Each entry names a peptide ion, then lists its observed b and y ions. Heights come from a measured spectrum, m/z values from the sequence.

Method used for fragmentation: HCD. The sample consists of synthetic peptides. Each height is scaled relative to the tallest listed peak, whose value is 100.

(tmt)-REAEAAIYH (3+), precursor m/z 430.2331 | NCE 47
* 156.077	100 <y1>
* 193.639	5 <b1^2>
* 258.161	6 <b2^2>
* 293.679	4 <b3^2>
* 319.140	6 <y2>
* 358.200	63 <b4^2>
* 386.271	5 <b1>
* 393.719	22 <b5^2>
* 429.238	6 <b6^2>
* 515.314	3 <b2>
* 586.351	3 <b3>
* 715.394	24 <b4>
* 786.431	16 <b5>
* 857.468	5 <b6>

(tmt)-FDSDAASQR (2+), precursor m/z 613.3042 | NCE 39
* 175.119	52 <y1>
* 303.178	6 <y2>
* 377.239	15 <b1>
* 390.210	6 <y3>
* 461.247	6 <y4>
* 492.266	41 <b2>
* 532.284	100 <y5>
* 579.298	5 <b3>
* 647.311	4 <y6>
* 694.325	76 <b4>
* 734.343	44 <y7>
* 765.362	37 <b5>
* 836.399	28 <b6>
* 849.370	15 <y8>
* 923.431	11 <b7>
* 1051.489	9 <b8>

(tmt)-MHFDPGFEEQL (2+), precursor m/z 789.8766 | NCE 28
* 132.102	2 <y1>
* 260.160	16 <y2>
* 361.211	4 <b1>
* 389.203	4 <y3>
* 429.212	1 <b5^2>
* 457.723	19 <b6^2>
* 498.270	9 <b2>
* 518.246	2 <y4>
* 531.257	14 <b7^2>
* 595.779	48 <b8^2>
* 645.338	13 <b3>
* 660.300	66 <b9^2>
* 665.314	1 <y5>
* 724.329	51 <b10^2>
* 760.365	100 <b4>
* 819.388	27 <y7>
* 857.418	2 <b5>
* 914.439	10 <b6>
* 934.415	2 <y8>
* 1061.508	17 <b7>
* 1190.550	16 <b8>
* 1319.593	17 <b9>

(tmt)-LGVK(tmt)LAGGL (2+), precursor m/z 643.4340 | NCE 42
* 132.102	7 <y1>
* 189.123	10 <y2>
* 246.145	6 <y3>
* 317.182	3 <y4>
* 343.254	83 <b1>
* 400.276	75 <b2>
* 428.805	100 <b4^2>
* 430.266	2 <y5>
* 485.347	70 <b5^2>
* 499.344	62 <b3>
* 520.865	55 <b6^2>
* 549.376	25 <b7^2>
* 577.887	15 <b8^2>
* 787.524	31 <y6>
* 856.602	7 <b4>
* 886.592	17 <y7>
* 943.614	44 <y8>